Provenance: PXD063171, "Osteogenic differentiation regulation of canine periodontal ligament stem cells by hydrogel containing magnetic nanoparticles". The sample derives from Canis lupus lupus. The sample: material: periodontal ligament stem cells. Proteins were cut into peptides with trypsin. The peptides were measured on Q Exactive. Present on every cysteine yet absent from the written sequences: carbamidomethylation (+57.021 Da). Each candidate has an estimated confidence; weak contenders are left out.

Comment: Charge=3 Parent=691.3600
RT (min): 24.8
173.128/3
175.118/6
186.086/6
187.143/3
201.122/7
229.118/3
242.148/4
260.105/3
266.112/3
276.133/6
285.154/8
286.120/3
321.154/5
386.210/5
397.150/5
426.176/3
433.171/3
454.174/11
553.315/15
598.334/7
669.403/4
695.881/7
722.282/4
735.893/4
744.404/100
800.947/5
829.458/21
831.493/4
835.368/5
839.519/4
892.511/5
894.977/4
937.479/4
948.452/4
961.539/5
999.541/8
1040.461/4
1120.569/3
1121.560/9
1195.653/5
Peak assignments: y16++ at 744.40, y18++ at 829.46, y12++ at 553.32, b5-H2O at 454.17, internal-ID-CO at 201.12, y15++ at 695.88, y1 at 175.12, y17++ at 800.95, b4-H2O at 397.15, y19++ at 894.98, y16-NH3++ at 735.89, b3-H2O at 266.11, internal-ID at 229.12, internal-GPM at 286.12
Best hit: EGPMGLPGIDGRPGPIGPAGAR
Match confidence: 0.90
Other candidates: n/a
Monoisotopic mass: 2071.0633 Da
Precursor error: -2.5 ppm
Order not shown by the fragments: E1-P3, G8-D10, G11-A21